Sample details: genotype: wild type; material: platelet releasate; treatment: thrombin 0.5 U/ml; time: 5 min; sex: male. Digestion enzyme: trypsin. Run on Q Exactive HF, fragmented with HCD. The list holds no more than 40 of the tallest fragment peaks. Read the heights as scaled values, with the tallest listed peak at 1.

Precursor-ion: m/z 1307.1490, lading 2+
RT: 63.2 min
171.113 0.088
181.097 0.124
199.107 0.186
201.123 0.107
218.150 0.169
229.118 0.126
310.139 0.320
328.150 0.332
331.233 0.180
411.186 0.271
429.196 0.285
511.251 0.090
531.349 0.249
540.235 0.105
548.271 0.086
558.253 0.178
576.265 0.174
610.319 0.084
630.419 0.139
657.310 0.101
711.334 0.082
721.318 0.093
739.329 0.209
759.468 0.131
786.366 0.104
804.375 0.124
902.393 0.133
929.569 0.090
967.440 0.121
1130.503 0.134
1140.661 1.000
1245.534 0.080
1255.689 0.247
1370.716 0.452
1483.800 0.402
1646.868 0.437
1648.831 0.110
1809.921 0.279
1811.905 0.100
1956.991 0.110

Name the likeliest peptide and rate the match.
1) VEPTETFYYIDDPNGLEVSIIAK | 99%

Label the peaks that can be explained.
GL internal at 171.113; PT-H2O internal at 181.097; PT internal at 199.107; a(2) at 201.123; y(2) at 218.150; b(2) at 229.118; EPT-H2O internal at 310.139; EPT internal at 328.150; y(3) at 331.233; PTET internal at 429.196; PNGLE internal at 511.251; y(5) at 531.349; PTETF internal at 576.265; PNGLEV internal at 610.319; y(6) at 630.419; b(6) at 657.310; PTETFY internal at 739.329; y(7) at 759.468; b(7)-H2O at 786.366; b(7) at 804.375; y(9) at 929.569; b(8) at 967.440; b(9) at 1130.503; y(11) at 1140.661; y(12) at 1255.689; y(13) at 1370.716; y(14) at 1483.800; y(15) at 1646.868; y(16) at 1809.921; y(17) at 1956.991

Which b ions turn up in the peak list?
b2, b6, b7, b8 and b9.